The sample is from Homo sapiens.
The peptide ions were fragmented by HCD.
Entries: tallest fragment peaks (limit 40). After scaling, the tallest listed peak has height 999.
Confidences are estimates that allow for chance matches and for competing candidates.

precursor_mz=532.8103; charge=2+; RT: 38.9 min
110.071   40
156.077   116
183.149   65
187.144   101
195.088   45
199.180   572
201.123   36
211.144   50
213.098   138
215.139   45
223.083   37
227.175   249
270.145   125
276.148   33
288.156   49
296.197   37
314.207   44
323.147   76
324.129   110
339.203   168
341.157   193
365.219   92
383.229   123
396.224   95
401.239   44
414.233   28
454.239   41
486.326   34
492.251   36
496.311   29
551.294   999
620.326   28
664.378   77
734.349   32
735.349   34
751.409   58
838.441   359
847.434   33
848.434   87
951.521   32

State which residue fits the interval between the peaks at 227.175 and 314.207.
They sit 87.032 apart, and that matches serine (S) (residue mass 87.032).

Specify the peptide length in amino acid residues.
The peptide is 10 residues long.

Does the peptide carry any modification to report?
No, none to report.

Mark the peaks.
551.294 = y5, 199.180 = a2, 838.441 = y8, 227.175 = b2, 341.157 = y3, 339.203 = int PIQ, 213.098 = y2, 270.145 = int LSS-H2O, 383.229 = b4-H2O, 156.077 = y1, 324.129 = y3-NH3, 396.224 = int PIQG, 664.378 = y6, 323.147 = y3-H2O, 183.149 = int IP-CO, 751.409 = y7, 211.144 = int IP, 288.156 = int LSS, 195.088 = y2-H2O, 314.207 = b3, 401.239 = b4, 454.239 = y4, 110.071 = immonium H, 296.197 = b3-H2O, 201.123 = int LS, 276.148 = y5++, 951.521 = y9, 496.311 = b5-H2O

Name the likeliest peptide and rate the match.
LLSSIPIQGH
P(correct): 0.99

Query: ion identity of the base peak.
The peak at m/z 551.294 comes from y5, that is, the last 5 residues (PIQGH), charge 1+.

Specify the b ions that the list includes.
b2, b3 and b4.

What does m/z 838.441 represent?
The signal at m/z 838.441 corresponds to y8, namely the last 8 residues (SSIPIQGH), charge 1+.

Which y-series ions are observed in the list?
y1, y2, y3, y4, y5, y6, y7, y8 and y9.